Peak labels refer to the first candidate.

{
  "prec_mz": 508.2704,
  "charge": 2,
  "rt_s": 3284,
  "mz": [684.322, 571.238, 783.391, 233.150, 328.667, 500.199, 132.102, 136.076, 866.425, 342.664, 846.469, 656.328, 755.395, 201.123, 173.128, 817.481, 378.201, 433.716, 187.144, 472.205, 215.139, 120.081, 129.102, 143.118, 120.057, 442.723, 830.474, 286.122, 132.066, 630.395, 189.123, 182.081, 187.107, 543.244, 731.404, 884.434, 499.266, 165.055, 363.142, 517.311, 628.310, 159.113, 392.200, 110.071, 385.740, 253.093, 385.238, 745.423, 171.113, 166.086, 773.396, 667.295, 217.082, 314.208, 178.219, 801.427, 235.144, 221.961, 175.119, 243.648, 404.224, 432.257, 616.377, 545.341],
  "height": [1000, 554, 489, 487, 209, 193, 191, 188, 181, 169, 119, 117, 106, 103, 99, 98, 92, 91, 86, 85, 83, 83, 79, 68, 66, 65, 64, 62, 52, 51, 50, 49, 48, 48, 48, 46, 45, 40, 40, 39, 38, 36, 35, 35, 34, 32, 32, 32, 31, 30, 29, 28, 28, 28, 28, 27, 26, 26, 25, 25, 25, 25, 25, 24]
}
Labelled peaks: y1 (132.102); y2 (233.150); b3 (363.142); b4 (500.199); b5 (571.238); b5^2 (286.122); b6 (684.322); b6^2 (342.664); b7 (783.391); b7^2 (392.200); b8 (884.434); b8^2 (442.723); y2-18 (215.139); y3-18 (314.208); b6-17 (667.295); b8-18 (866.425); b8-18^2 (433.716); a4 (472.205); a5 (543.244); a6 (656.328); a7 (755.395); precursor-18^2 (499.266); int(VT-28) (173.128); int(VT) (201.123); Imm-H (110.071)
What it could be:
* (-17.03)-QHNHALVTL, 0.99
PTMs: cyclisation to pyroglutamate on the N-terminus
Formula: C45H70N14O13
Theoretical neutral mass: 1014.5247 Da
Precursor error: +1.5 ppm
Bond coverage: 6 of 8
Source protein: Ubiquitin carboxyl-terminal hydrolase 9X (USP9X, Q93008)
Residues: 607-615
Observed mass: 1014.526 Da
Order taken from the database: Q1-N3

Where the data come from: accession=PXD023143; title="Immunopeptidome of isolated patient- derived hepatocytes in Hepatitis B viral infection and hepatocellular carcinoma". Sample source (organism): Homo sapiens. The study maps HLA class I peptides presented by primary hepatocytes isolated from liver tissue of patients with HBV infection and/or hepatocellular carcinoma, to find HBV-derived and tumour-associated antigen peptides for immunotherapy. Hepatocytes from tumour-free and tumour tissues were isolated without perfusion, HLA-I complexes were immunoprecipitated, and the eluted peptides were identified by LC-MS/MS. Recorded for this sample: extract: HLA-I bound peptides (immunoprecipitation). Proteolytic digestion was not part of the sample preparation. Spectra from Orbitrap Fusion Lumos, fragmentation method HCD.